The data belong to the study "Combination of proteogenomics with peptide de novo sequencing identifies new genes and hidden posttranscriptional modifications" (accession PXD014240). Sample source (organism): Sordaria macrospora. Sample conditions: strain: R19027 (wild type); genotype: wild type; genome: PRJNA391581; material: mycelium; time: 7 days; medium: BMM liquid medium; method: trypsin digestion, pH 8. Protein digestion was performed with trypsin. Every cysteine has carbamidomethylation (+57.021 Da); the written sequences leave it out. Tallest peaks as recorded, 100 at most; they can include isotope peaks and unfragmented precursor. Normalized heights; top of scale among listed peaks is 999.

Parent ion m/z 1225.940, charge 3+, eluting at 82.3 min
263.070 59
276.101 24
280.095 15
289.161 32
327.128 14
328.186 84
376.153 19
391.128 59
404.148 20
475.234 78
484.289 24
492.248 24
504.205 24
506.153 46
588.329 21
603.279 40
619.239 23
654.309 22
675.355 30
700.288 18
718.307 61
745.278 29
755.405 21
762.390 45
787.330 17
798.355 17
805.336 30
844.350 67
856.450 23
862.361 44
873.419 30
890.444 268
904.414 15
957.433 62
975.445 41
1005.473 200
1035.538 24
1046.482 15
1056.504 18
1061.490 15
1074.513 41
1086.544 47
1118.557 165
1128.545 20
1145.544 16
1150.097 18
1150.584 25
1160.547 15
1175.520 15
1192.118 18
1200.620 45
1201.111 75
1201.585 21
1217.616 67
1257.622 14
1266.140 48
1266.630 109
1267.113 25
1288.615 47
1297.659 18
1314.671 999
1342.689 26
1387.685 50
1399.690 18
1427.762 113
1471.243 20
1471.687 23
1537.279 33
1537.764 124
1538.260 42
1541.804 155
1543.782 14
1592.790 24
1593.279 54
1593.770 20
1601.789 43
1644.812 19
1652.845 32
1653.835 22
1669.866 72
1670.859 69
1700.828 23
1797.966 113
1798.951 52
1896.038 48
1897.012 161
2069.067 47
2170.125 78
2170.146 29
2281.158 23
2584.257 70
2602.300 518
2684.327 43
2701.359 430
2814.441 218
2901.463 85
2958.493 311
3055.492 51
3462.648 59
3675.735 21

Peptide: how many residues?
Residues: 33.

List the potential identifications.
VLDM(+15.99)QDGSIVAMTETGDVKQNLPVIDQSSLWNR
Confidence: 99%

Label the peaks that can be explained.
1314.671: y(11) | 2602.300: y(23) | 2701.359: y(24) | 2958.493: y(27) | 890.444: y(7) | 2814.441: y(25) | 1005.473: y(8) | 1118.557: y(9) | 1897.012: y(16) | 1541.804: y(13) | 1427.762: y(12) | 1797.966: y(15) | 2901.463: y(26) | 328.186: b(3) | 475.234: y(3) | 2170.125: y(19) | 1669.866: y(14) | 2584.257: y(23)-H2O | 1670.859: y(14) isotope | 844.350: b(8)-H2O | 1217.616: y(10) | 957.433: b(9)-H2O | 718.307: b(6) | 391.128: int. DM(+15.99)Q | 263.070: int. DM(+15.99) | 1593.279: b(30)-NH3^2 isotope | 3055.492: y(28)-H2O | 1266.140: y(22)^2 | 2069.067: y(18) | 506.153: int. DM(+15.99)QD | 1200.620: y(21)^2 | 762.390: y(6) | 862.361: b(8) | 2684.327: y(24)-NH3 | 975.445: b(9) | 1074.513: b(10) | 603.279: b(5) | 1537.279: y(28)^2 | 289.161: y(2) | 1652.845: y(14)-NH3 | 873.419: y(7)-NH3 | 675.355: y(5) | 1592.790: b(30)-NH3^2 | 484.289: int. KQNL | 276.101: int. M(+15.99)Q | 2281.158: y(20)-H2O | 1653.835: y(14)-NH3 isotope | 654.309: b(6)-CH4SO | 588.329: y(4) | 1593.770: b(30)-NH3^2 2nd isotope | 1471.243: y(27)-NH3^2 | 376.153: int. LDM(+15.99) | 1150.097: y(20)^2 | 1297.659: y(11)-NH3 | 700.288: b(6)-H2O | 1056.504: b(10)-H2O | 1145.544: b(11) | 1257.622: y(22)-NH3^2